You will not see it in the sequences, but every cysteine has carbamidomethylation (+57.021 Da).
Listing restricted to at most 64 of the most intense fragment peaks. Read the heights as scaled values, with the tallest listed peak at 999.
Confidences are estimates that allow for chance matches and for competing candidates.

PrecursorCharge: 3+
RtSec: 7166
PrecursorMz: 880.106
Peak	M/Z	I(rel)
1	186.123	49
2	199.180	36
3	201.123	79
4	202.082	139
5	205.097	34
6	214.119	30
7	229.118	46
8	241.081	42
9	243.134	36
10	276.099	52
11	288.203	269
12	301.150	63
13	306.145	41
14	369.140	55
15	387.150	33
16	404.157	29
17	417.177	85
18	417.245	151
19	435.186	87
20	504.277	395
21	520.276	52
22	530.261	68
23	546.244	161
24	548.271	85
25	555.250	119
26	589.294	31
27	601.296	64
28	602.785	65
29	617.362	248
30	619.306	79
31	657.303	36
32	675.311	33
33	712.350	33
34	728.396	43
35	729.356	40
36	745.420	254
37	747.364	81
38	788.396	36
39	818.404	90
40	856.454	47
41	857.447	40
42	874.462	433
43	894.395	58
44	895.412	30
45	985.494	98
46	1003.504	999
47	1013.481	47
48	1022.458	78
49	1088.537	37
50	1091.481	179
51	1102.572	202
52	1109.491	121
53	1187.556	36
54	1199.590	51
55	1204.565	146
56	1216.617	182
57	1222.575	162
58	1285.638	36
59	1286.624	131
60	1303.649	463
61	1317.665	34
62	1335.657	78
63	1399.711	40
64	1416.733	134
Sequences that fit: {"FGTELAQM[Oxidation]QSLISNVEEQLSEIR": "99%"}
Calculated mass: 2637.2956 Da; Backbone bonds with an ion: 20 of 22; Neutral mass: 2637.296 Da; Order taken from the database: F1-G2, I22-R23
Annotation: int(NV-28) = 186.123; int(SL) = 201.123; int(SN) = 202.082; b2 = 205.097; int(NV) = 214.119; int(VE) = 229.118; int(EL) = 243.134; int(QM[Oxidation]) = 276.099; y2 = 288.203; int(SNV) = 301.150; b3 = 306.145; int(EEQ-18) = 369.140; int(EEQ) = 387.150; int(QM[Oxidation]Q) = 404.157; b4-18 = 417.177; y3 = 417.245; b4 = 435.186; y4 = 504.277; a5 = 520.276; b5-18 = 530.261; b5 = 548.271; b6-18 = 601.296; y5 = 617.362; b6 = 619.306; y6-17 = 728.396; b7-18 = 729.356; y6 = 745.420; b7 = 747.364; y7-18 = 856.454; y7 = 874.462; b8 = 894.395; y8-18 = 985.494; y8 = 1003.504; b9 = 1022.458; b10-18 = 1091.481; y9 = 1102.572; b10 = 1109.491; y10-17 = 1199.590; b11-18 = 1204.565; y10 = 1216.617; b11 = 1222.575; y11-18 = 1285.638; y11-17 = 1286.624; y11 = 1303.649; b12 = 1335.657; y12-17 = 1399.711; y12 = 1416.733

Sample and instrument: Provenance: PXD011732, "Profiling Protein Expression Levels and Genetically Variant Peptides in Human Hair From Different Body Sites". The biological source of the sample is Homo sapiens. Protease for the digest: trypsin. Instrument = Q Exactive; fragmentation = HCD.